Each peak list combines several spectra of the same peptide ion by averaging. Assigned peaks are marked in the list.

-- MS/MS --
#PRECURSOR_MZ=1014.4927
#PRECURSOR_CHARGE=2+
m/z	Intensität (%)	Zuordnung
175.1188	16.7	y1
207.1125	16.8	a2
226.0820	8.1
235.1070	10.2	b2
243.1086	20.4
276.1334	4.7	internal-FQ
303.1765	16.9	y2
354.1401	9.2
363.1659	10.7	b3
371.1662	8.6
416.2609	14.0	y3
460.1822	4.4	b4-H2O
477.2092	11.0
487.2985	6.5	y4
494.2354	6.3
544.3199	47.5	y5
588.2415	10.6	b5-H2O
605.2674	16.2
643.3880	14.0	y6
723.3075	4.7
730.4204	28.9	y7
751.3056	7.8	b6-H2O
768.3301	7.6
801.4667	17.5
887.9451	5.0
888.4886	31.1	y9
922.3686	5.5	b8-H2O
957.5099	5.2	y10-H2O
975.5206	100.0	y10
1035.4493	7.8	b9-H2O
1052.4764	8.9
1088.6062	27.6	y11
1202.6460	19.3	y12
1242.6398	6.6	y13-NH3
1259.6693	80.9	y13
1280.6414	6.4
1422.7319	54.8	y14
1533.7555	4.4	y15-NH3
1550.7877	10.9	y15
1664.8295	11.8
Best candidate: SFQN[Deamidated]QYGNISSASVGAIQR, almost certain
Calculated mass: 2026.9708 Da | Share of listed intensity explained: 80% | Protein: Uncharacterized protein YjgR (yjgR, P39342) | Location: 167-185 | Taxon: Escherichia coli | Order taken from the database: S1-F2, S11-A12

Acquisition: Source species: Escherichia coli. Tandem mass spectra were obtained by HCD.